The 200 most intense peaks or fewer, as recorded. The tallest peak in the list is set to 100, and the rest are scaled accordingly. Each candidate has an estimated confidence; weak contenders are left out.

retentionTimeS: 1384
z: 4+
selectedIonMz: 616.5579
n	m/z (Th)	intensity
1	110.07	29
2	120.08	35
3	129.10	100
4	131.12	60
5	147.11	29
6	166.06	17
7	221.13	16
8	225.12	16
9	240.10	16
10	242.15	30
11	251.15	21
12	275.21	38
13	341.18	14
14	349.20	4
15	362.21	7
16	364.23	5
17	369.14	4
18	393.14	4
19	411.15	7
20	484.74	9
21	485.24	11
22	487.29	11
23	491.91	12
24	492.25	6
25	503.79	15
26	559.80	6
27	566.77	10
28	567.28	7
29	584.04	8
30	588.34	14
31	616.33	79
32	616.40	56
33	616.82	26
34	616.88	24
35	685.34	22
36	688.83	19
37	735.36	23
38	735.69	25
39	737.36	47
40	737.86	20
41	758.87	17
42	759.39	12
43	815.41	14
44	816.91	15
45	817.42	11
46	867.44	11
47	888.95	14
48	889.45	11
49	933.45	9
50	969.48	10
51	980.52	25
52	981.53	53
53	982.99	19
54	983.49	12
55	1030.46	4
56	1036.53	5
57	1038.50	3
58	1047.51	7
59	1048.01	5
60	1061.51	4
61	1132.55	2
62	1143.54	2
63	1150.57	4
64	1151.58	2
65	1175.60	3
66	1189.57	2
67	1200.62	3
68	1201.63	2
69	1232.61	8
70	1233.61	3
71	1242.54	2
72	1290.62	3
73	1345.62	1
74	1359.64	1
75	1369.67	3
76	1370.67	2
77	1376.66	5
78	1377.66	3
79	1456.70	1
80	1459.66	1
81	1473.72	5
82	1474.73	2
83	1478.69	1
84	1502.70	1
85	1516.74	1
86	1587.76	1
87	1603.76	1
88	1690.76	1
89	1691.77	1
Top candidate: LQQESTFLFHGNKTEDTPDKK
Confidence in the match: very high, 99%
Other possibilities: none
Modifications: none | Calculated monoisotopic mass: 2462.2078 Da | Share of listed intensity explained: 39% | Bonds covered: 14 of 20 | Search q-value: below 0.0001 | Taxon: Homo sapiens | Observed mass: 2462.202 Da
Annotation:
* 147.11 = y1
* 275.21 = y2
* 487.29 = y4
* 588.34 = y5
* 933.45 = y8
* 1175.60 = y10
* 1232.61 = y11
* 1369.67 = y12
* 685.34 = y12++
* 1516.74 = y13
* 758.87 = y13++
* 815.41 = y14++
* 888.95 = y15++
* 982.99 = y17++
* 1047.51 = y18++
* 242.15 = b2
* 129.10 = y1-H2O
* 1038.50 = y18-H2O++
* 225.12 = b2-NH3
* 341.18 = internal PDK
* 362.21 = internal TFL
* 110.07 = immonium H
* 120.08 = immonium F
* 889.45 = y15++ isotope
* 983.49 = y17++ isotope
* 1048.01 = y18++ isotope
* 1233.61 = y11 isotope
* 1370.67 = y12 isotope

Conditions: Sample source (organism): Homo sapiens. Protein digestion was performed with trypsin. Ion dissociation was performed by HCD.